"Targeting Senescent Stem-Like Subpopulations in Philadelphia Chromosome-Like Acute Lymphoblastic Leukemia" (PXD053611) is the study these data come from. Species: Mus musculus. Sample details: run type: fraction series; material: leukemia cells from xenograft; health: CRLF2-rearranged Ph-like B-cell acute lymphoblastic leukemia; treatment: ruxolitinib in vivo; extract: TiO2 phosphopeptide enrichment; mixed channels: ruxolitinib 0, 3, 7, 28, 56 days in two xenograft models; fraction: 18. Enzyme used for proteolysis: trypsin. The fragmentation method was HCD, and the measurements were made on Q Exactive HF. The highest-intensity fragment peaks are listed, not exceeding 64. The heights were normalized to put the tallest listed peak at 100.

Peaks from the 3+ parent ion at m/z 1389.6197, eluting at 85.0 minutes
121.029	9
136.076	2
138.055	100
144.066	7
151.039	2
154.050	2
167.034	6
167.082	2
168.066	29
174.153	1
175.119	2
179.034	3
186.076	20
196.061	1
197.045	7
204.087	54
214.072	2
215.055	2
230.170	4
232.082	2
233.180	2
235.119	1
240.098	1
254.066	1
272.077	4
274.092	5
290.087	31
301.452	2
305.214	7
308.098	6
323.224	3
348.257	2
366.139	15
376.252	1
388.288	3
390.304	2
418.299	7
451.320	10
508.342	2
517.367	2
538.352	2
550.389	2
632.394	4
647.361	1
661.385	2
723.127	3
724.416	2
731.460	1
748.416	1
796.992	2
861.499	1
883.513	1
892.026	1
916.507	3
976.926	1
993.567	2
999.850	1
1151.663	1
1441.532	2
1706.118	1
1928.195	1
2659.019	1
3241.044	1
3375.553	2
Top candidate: [TMTpro]-IVDVNLTSEGK[TMTpro] plus an N-glycan near 2383 Da; its composition is open, taking the precursor as the M+1 isotope peak
Est. probability: 90%
Not ruled out: none
Precursor neutral mass: 4165.837 Da
Identified fragments: HexNAc fragment oxonium = 138.055 | HexNAc fragment oxonium = 144.066 | HexNAc-2H2O oxonium = 168.066 | HexNAc-H2O oxonium = 186.076 | HexNAc oxonium = 204.087 | NeuGc-H2O oxonium = 290.087 | tag ion = 305.214 | NeuGc oxonium = 308.098 | HexHexNAc oxonium = 366.139 | a1 = 390.304 | b1 = 418.299 | y1 = 451.320 | y2 = 508.342 | b2 = 517.367 | b3 = 632.394 | y4 = 724.416 | b4 = 731.460 | Y0++ = 892.026 | Y1++ = 993.567 | y8 = 1151.663